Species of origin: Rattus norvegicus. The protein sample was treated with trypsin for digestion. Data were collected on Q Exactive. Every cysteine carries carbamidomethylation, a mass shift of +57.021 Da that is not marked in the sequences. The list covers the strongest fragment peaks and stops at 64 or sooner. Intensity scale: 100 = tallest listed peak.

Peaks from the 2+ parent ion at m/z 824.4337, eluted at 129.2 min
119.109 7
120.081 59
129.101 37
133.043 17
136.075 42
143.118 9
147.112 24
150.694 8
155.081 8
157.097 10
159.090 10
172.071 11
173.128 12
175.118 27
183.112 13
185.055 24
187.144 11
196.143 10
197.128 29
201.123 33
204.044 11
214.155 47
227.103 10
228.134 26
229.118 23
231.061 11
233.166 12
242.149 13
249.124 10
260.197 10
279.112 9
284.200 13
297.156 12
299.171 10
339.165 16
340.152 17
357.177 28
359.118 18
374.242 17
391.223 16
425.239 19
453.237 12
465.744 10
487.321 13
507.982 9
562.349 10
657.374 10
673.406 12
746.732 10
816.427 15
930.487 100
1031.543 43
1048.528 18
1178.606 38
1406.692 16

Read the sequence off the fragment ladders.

The precursor's neutral mass is 1646.853 Da, given m/z 824.4337 and charge 2+.

Starting from water plus a proton (19.018), the y series reads from the C-terminus:
y1 147.112: +128.094 = K
y2 260.197: +113.085 = L/I
y3 374.242: +114.045 = N
y4 487.321: +113.079 = L/I
y5 673.406: +186.085 = W
y7 930.487: +257.081 = a gap that fits C(+57.02) + P (order open)
y8 1031.543: +101.056 = T
y9 1178.606: +147.063 = F
Step from the final y ion to the whole peptide (MH+): 469.25 = a gap (residues unknown)

Starting from a proton (1.007), the b series reads from the N-terminus:
b2 242.149: +241.142 = a gap that fits L/I + Q (order open)
b3 357.177: +115.028 = D

The complement of y 1178.606 lies 113.08 from b 357.177: L/I

Putting the steps together: <241.142>DLFT<257.081>WLNLK. This is not a full sequence. L stands for leucine or isoleucine, which have the same mass.

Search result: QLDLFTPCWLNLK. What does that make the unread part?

QL accounts for the 241.142 gap (calc. 241.143).
PC[Carbamidomethyl] accounts for the 257.081 gap (calc. 257.083).
The peptide's calculated mass is 1646.849 Da.

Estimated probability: 0.99
Peak annotations: 147.112 y1, 260.197 y2, 374.242 y3, 487.321 y4, 673.406 y5, 930.487 y7, 465.744 y7++, 1031.543 y8, 1178.606 y9, 1406.692 y11, 242.149 b2, 357.177 b3, 129.101 y1-H2O, 339.165 b3-H2O, 340.152 b3-NH3, 453.237 b4-NH3, 214.155 a2, 201.123 internal-LD-CO, 228.134 internal-LN, 229.118 internal-LD, 249.124 internal-FT, 120.081 F immonium, 133.043 C(cam) immonium, 159.090 W immonium